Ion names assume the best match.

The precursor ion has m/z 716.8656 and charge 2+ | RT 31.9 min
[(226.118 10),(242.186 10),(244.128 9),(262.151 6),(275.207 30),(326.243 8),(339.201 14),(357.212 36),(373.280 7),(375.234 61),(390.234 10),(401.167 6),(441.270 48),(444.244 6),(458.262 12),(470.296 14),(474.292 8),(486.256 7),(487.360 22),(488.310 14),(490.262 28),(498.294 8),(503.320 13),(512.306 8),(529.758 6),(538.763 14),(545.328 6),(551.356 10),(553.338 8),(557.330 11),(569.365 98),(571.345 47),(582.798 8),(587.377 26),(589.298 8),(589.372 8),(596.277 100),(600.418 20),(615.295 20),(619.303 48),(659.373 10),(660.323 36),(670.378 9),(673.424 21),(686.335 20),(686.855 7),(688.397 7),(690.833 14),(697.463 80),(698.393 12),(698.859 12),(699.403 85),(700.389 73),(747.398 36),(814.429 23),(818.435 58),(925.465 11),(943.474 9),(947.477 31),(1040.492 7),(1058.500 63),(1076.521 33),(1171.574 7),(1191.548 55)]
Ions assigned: b2 = 242.19, KD internal = 244.13, y2 = 262.15, b3-H2O = 339.20, b3 = 357.21, y3 = 375.23, a4 = 458.26, b4 = 486.26, y4 = 490.26, y9²⁺ = 538.76, y10²⁺ = 596.28, b5 = 615.30, y5 = 619.30, y11²⁺ = 660.32, b6 = 686.34, y6 = 747.40, b7 = 814.43, y7 = 818.44, b8-H2O = 925.47, b8 = 943.47, y8 = 947.48, b9-H2O = 1040.49, b9 = 1058.50, y9 = 1076.52, b10 = 1171.57, y10 = 1191.55
Top hit: LKDEEAKEDISR, probability 0.99
Modifications: none; Elemental formula: C59H101N17O24; Bond coverage: 10 of 11; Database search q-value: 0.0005; Precursor neutral mass: 1431.717 Da

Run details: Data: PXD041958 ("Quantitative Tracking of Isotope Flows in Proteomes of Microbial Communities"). The sample: organism: acid mine drainage microbial community; material: biofilm; time: time point 0; setting: laboratory bioreactor, 40 °C, aerobic. Proteolytic enzyme: trypsin. Instrument used: LTQ Orbitrap Velos. Fragmentation used: CID.